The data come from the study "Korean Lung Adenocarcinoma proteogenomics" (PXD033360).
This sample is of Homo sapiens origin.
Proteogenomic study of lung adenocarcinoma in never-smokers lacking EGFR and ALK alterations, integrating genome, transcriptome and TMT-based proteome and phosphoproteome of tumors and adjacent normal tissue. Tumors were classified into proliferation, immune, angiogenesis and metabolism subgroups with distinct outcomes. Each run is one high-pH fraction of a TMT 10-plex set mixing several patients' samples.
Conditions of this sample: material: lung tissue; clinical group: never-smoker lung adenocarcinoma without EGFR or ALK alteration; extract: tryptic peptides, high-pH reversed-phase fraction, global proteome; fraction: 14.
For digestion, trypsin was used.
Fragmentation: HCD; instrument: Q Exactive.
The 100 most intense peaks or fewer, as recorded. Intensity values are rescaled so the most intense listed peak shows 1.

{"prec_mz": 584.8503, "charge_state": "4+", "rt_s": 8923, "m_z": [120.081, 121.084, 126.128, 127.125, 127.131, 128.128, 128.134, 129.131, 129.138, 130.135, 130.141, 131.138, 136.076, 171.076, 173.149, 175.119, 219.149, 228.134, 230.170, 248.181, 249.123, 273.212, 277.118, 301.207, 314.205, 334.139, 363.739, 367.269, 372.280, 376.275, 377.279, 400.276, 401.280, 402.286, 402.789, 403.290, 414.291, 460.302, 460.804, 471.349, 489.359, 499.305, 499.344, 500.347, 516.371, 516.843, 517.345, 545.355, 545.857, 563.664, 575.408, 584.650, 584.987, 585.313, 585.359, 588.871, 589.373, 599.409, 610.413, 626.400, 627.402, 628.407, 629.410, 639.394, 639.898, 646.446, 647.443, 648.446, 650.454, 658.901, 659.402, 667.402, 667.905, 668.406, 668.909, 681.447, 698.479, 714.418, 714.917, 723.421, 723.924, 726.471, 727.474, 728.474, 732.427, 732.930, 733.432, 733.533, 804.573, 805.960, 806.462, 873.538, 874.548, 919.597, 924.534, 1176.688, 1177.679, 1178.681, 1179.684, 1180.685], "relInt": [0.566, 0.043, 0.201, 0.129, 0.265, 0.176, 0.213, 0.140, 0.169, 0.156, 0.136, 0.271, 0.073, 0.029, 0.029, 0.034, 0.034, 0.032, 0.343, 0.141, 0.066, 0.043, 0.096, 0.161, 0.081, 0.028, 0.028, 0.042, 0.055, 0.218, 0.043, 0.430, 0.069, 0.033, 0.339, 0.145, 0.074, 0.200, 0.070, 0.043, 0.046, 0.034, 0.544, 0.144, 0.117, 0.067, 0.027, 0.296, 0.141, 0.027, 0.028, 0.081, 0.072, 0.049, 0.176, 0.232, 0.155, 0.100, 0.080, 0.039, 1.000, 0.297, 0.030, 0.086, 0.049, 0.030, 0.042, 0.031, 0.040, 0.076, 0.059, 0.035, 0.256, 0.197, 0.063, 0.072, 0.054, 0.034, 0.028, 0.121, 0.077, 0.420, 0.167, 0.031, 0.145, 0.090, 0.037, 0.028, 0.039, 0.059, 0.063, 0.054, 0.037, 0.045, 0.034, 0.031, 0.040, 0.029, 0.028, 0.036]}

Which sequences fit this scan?
* [TMT6plex]-AVVQVFEGTSGIDAK[TMT6plex]K[TMT6plex] | 99%

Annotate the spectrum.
[(120.08, "Imm-F"), (121.08, "Imm-F iso1"), (126.13, "reporter"), (127.13, "reporter"), (127.13, "reporter"), (128.13, "reporter"), (128.13, "reporter"), (129.13, "reporter"), (129.14, "reporter"), (130.14, "reporter"), (130.14, "reporter"), (131.14, "reporter"), (228.13, "VQ internal"), (230.17, "intact tag"), (249.12, "FE-CO internal"), (273.21, "a1"), (277.12, "FE internal"), (301.21, "b1"), (334.14, "FEG internal"), (367.27, "y2++"), (372.28, "a2"), (376.28, "y1"), (377.28, "y1 iso1"), (400.28, "b2"), (401.28, "b2 iso1"), (402.29, "b2 iso2"), (402.79, "y3++"), (403.29, "y3++ iso1"), (460.30, "y4++"), (460.80, "y4++ iso1"), (471.35, "a3"), (499.34, "b3"), (500.35, "b3 iso1"), (516.84, "y5++"), (517.35, "y5++ iso1"), (545.36, "y6++"), (545.86, "y6++ iso1"), (588.87, "y7++"), (589.37, "y7++ iso1"), (599.41, "a4"), (627.40, "b4"), (628.41, "b4 iso1"), (629.41, "b4 iso2"), (639.39, "y8++"), (639.90, "y8++ iso1"), (658.90, "y9-H2O++"), (659.40, "y9-H2O++ iso1"), (667.91, "y9++"), (668.41, "y9++ iso1"), (668.91, "y9++ iso2"), (698.48, "a5"), (723.42, "y10-H2O++"), (723.92, "y10-H2O++ iso1"), (726.47, "b5"), (727.47, "b5 iso1"), (728.47, "b5 iso2"), (732.43, "y10++"), (732.93, "y10++ iso1"), (733.43, "y10++ iso2"), (733.53, "y2"), (804.57, "y3"), (805.96, "y11++"), (806.46, "y11++ iso1"), (873.54, "b6"), (874.55, "b6 iso1"), (919.60, "y4")]